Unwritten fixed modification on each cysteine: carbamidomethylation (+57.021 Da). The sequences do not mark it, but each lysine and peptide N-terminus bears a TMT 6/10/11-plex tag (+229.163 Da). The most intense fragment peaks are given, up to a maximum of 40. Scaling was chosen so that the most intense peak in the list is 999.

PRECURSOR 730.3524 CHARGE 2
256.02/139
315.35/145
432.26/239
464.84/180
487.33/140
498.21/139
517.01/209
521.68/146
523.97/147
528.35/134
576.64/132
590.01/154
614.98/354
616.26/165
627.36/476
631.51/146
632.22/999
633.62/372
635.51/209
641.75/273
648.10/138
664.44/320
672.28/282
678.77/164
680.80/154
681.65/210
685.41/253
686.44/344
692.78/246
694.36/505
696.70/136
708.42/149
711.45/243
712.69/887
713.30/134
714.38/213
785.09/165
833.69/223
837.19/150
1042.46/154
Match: GGPGESEAGAGGER
Reliability: 0.90
Could also be: none
Modified residues: only the fixed ones
Elemental formula: C55[13C]4H95N18[15N]O24
Monoisotopic mass: 1458.6902 Da
Share of listed intensity explained: 15%
Cleavages seen: 4 of 13
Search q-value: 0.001
From protein: E3 ubiquitin-protein ligase MARCHF11 (MARCHF11, A6NNE9)
Species: Homo sapiens
Observed mass: 1458.690 Da
Residues whose order the peaks leave open: G1-G4, E7-A10, G11-R14
Annotation: 498.21 b(4) | 528.35 y(6)-H2O | 627.36 b(5) | 686.44 a(6) | 714.38 b(6) | 1042.46 b(10)

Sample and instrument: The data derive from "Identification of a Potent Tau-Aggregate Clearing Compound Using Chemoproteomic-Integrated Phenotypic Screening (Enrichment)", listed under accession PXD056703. Taxon: Homo sapiens. Sample conditions: strain: SH-SY5Y; material: cell lysate; extract: streptavidin enrichment of probe-labelled proteins. Digested with trypsin. Note that the data were acquired on Orbitrap Fusion Lumos with CID fragmentation. Fragments were measured at unit resolution, so match them within 0.5 m/z.